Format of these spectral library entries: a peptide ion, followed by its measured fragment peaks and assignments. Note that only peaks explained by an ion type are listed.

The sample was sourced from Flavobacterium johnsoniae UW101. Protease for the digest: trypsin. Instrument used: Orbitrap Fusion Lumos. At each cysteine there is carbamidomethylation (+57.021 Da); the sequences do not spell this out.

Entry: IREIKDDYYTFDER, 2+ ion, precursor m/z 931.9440
[175.118 3412] "y1"
[253.164 1871] "b2-NH3"
[304.160 9999] "y2"
[399.232 1099] "b3"
[640.406 1085] "b5"
[755.438 2364] "b6"
[870.460 2783] "b7"
[923.434 1192] "precursor-NH3^2"
[993.425 3234] "y7"
[1108.453 2456] "y8"
[1559.723 3302] "b12"
[1593.712 1301] "y12"
Certainty: 99%

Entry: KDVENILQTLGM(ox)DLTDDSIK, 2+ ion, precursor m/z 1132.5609
[226.117 3488] "b2-H2O"
[228.133 2137] "NI internal"
[244.128 5229] "b2"
[260.196 2749] "y2"
[320.091 2060] "GM(ox)D internal"
[325.187 2583] "b3-H2O"
[343.159 2868] "VEN internal"
[343.196 6030] "b3"
[347.227 5205] "y3"
[444.245 2170] "y4-H2O"
[456.245 2064] "VENI internal"
[456.281 2232] "ILQT internal"
[458.183 1898] "DVEN internal"
[462.254 6489] "y4"
[472.238 3581] "b4"
[569.254 8813] "b5-NH3"
[577.281 5439] "y5"
[586.282 3239] "b5"
[671.370 7563] "a6"
[678.329 6166] "y6"
[682.339 3435] "b6-NH3"
[699.365 7363] "b6"
[784.450 2627] "a7"
[791.411 8705] "y7"
[812.447 4609] "b7"
[906.434 3408] "y8"
[989.476 1913] "y9-CH4SO"
[1046.494 9999] "y10-CH4SO"
[1110.492 2685] "y10"
[1159.579 7660] "y11-CH4SO"
[1223.578 3762] "y11"
[1260.625 7841] "y12-CH4SO"
[1324.615 3867] "y12"
[1388.677 2517] "y13-CH4SO"
[1435.650 2912] "y13-NH3"
[1501.760 5893] "y14-CH4SO"
Certainty: 99%

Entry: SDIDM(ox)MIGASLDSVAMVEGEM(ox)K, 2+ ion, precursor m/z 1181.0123
[203.065 1872] "b2"
[230.149 2820] "y2-CH4SO"
[294.147 7250] "y2"
[298.138 1799] "b3-H2O"
[316.150 2751] "b3"
[373.168 1510] "DSVA internal"
[376.152 3894] "IDM(ox) internal"
[392.165 2019] "M(ox)MI internal"
[394.109 6777] "DM(ox)M internal"
[413.164 1573] "b4-H2O"
[416.212 6713] "y4-CH4SO"
[431.175 4423] "b4"
[480.210 7919] "y4"
[507.192 2619] "IDM(ox)M internal"
[514.212 1456] "b5-CH4SO"
[545.254 7900] "y5-CH4SO"
[560.200 2649] "b5-H2O"
[578.210 6860] "b5"
[591.240 1849] "y5-H2O"
[609.252 6205] "y5"
[644.322 7109] "y6-CH4SO"
[645.251 4265] "b6-CH4SO"
[691.237 2436] "b6-H2O"
[708.319 5097] "y6"
[709.250 5742] "b6"
[758.333 1938] "b7-CH4SO"
[775.362 5507] "y7-CH4SO"
[839.360 5414] "y7"
[846.398 8617] "y8-CH4SO"
[910.396 6152] "y8"
[1032.500 4018] "y10-CH4SO"
[1096.502 2346] "y10"
[1147.525 2500] "y11-CH4SO"
[1211.520 2392] "y11"
[1260.602 2113] "y12-CH4SO"
[1347.636 5053] "y13-CH4SO"
[1411.633 2942] "y13"
[1475.695 9999] "y15-CH4SO"
[1539.695 3830] "y15"
Certainty: 98%